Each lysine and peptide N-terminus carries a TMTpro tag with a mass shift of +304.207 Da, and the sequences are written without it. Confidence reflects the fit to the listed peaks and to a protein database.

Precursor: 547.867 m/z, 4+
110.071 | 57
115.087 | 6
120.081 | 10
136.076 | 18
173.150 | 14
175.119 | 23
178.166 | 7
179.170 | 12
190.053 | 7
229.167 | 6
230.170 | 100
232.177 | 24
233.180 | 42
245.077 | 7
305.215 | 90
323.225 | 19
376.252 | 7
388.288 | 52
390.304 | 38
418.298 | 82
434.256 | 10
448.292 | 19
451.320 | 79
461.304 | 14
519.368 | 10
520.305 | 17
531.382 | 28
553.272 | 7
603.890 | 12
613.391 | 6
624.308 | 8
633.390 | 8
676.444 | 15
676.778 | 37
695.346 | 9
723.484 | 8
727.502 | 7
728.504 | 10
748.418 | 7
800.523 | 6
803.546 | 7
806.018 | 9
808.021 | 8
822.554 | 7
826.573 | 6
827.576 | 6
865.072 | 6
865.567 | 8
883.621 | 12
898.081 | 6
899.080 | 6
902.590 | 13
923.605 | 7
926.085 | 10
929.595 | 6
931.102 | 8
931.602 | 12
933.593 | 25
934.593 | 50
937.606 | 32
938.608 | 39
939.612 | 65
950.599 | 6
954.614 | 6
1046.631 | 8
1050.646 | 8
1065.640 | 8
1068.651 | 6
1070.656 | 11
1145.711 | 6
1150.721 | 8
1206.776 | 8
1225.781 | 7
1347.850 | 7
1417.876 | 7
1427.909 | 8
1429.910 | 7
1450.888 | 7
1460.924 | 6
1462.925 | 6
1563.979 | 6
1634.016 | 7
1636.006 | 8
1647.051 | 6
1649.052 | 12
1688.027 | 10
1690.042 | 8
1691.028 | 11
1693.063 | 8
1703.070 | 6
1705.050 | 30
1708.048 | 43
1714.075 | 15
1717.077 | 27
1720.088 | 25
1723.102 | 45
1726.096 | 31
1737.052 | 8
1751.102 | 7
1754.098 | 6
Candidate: IIKNEVKK
Confidence: secure, 99%
PTMs: only the fixed ones
Monoisotopic mass: 2187.4461 Da
Bond coverage: 6 of 7
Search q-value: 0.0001
Precursor neutral mass: 2187.439 Da
Stretches of unproven order: N4-E5
Fragment ions: 305.215 is cleaved tag; 390.304 is a1; 418.298 is b1; 451.320 is y1; 531.382 is b2; 603.890 is b5^2; 613.391 is y5^2; 883.621 is y2; 1206.776 is b5; 1225.781 is y5

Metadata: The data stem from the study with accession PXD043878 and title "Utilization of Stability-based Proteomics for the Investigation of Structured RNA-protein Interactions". Sample species: Homo sapiens. Conditions of this sample: strain: LNCaP; material: nuclear lysate. The proteins were cleaved with trypsin. For these measurements the instrument was Orbitrap Exploris 480 and fragmentation was done by HCD.